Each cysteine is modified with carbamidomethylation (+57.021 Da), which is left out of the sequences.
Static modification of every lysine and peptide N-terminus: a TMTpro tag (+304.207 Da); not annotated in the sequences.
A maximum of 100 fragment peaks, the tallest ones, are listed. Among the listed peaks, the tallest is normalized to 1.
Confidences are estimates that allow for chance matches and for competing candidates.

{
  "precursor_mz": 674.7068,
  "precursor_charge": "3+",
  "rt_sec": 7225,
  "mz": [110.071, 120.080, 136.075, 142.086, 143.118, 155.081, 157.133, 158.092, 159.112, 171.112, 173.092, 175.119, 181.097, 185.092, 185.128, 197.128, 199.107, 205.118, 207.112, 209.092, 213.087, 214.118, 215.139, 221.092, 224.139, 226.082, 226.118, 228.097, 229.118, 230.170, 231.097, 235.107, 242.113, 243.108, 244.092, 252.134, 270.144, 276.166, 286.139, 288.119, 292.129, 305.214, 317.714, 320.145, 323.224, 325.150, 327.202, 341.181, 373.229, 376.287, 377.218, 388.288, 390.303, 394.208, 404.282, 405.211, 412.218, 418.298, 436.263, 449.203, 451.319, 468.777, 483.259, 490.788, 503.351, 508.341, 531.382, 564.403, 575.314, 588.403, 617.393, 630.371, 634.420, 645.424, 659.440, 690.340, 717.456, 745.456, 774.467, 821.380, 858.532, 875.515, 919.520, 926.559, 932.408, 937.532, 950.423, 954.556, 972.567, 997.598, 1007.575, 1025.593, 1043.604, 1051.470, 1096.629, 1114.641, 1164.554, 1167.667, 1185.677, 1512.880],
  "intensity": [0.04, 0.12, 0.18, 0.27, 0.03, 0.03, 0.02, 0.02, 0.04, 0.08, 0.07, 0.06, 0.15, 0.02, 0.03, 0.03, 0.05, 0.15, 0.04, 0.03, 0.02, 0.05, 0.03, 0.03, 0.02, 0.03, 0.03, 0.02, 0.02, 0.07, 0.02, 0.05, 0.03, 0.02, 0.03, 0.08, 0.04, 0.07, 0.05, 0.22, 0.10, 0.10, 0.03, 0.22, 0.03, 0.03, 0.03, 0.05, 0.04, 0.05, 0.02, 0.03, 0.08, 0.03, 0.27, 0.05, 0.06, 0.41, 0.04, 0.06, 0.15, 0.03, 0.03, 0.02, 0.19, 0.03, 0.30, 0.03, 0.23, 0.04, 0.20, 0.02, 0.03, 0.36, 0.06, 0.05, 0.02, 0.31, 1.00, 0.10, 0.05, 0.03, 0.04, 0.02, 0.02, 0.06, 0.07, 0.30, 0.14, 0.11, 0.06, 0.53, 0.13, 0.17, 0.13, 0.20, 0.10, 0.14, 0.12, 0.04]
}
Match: VVNQLLTEMDGLETR (prob. 90%)
Calculated monoisotopic mass: 2021.0788 Da
Mass error: +9.8 ppm
Intensity explained: 22%
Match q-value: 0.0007
Protein: Nuclear valosin-containing protein-like (Nvl, Q9DBY8)
Neutral mass: 2021.099 Da
Residues the ladder does not order: G11-L12
Fragment annotation: 158.092 y1-17; 175.119 y1; 276.166 y2; 286.139 DGL internal; 305.214 tag ion; 376.287 a1; 404.282 b1; 405.211 y3; 503.351 b2; 575.314 y5; 617.393 b3; 690.340 y6; 717.456 a4; 745.456 b4; 821.380 y7; 858.532 b5; 932.408 y8-18; 950.423 y8; 1051.470 y9; 1164.554 y10

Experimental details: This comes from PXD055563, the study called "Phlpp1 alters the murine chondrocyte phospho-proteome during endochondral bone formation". organism=Mus musculus. Recorded for this sample: material: chondrocytes; extract: total protein (unenriched); fraction: 04. The peptides come from proteins digested with trypsin. Measurements were performed with Orbitrap Fusion Lumos as the instrument.